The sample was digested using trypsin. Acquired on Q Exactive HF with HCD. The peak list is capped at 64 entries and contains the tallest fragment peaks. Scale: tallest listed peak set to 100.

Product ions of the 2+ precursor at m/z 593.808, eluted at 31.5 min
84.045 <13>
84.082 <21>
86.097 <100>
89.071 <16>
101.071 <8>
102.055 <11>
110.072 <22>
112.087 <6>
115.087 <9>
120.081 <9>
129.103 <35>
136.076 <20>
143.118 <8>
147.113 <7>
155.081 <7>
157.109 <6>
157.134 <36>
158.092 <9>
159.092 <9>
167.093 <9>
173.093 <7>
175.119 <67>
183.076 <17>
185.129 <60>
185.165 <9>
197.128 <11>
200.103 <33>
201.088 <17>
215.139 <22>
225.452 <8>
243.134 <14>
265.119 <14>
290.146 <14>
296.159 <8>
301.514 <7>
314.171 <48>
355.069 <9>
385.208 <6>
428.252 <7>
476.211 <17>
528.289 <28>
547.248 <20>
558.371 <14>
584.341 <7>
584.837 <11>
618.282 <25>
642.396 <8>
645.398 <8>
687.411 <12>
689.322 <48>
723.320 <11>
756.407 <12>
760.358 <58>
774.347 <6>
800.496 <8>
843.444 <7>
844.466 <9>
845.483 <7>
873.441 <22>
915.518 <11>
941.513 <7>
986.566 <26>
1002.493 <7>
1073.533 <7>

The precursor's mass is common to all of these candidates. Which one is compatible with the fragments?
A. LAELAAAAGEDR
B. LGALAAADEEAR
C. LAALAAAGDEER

Answer: A

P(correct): 99%
Peak assignments:
175.119,y(1)
290.146,y(2)
476.211,y(4)
547.248,y(5)
618.282,y(6)
689.322,y(7)
760.358,y(8)
873.441,y(9)
1002.493,y(10)
1073.533,y(11)
185.129,b(2)
314.171,b(3)
157.109,y(1)-H2O
158.092,y(1)-NH3
296.159,b(3)-H2O
157.134,a(2)
173.093,AE-CO internal
183.076,AE-H2O internal
200.103,AAG internal
201.088,AE internal
215.139,EL-CO internal
243.134,EL internal
385.208,AELA internal
84.045,imm. E-H2O
86.097,imm. L/I
102.055,imm. E
112.087,imm. R-NH3